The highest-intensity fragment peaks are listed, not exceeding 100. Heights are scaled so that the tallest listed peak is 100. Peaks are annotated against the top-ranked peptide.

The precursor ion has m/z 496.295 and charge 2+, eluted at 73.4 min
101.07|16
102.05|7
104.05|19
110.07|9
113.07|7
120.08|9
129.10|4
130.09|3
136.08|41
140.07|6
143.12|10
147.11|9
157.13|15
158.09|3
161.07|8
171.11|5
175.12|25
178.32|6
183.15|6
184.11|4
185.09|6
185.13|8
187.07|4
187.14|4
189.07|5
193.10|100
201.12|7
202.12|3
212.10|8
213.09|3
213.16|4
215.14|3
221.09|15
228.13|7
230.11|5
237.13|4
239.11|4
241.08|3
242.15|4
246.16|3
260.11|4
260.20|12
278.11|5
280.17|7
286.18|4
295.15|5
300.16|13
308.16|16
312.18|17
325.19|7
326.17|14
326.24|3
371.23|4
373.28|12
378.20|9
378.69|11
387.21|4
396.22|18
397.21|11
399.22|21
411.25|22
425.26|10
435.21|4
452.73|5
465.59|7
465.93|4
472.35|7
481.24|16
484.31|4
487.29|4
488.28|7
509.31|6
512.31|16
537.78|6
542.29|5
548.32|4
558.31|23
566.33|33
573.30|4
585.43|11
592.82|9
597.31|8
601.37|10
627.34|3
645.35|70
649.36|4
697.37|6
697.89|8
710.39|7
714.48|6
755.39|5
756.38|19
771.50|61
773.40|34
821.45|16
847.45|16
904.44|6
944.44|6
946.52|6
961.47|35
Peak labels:
immonium E 102.05
y1-H2O 129.10
y1-NH3 130.09
immonium Y 136.08
y1 147.11
a2 193.10
b2 221.09
b3-H2O 260.11
y2 260.20
b3 278.11
internal GEL 300.16
internal LVI 326.24
y3 373.28
internal GELV 399.22
y4 472.35
prec-H2O^2+ 487.29
y5 585.43
y6 714.48
y7 771.50
Peptide call: GYGELVIIK
Estimated probability: 99%
PTMs: none
Formula: C47H78N10O13
Share of listed intensity explained: 30%
Bonds covered: 7 of 8
Measured neutral mass: 990.575 Da
Residues whose order the peaks leave open: G1-Y2
Probably mixed in: INADGQEEDIPLTHVHLGDHLR (5+), giving y1 175.12, b2 228.13, y3 425.26, y5 597.31, y6 710.39, y7 847.45, y8 946.52

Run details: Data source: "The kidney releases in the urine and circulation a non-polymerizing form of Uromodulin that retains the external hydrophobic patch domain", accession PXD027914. Recorded for this sample: organism: Homo sapiens; method: Orbitrap Fusion Lumos, trypsin digest, EThcD. Enzymatic digestion was performed using trypsin. Ions fragmented via HCD.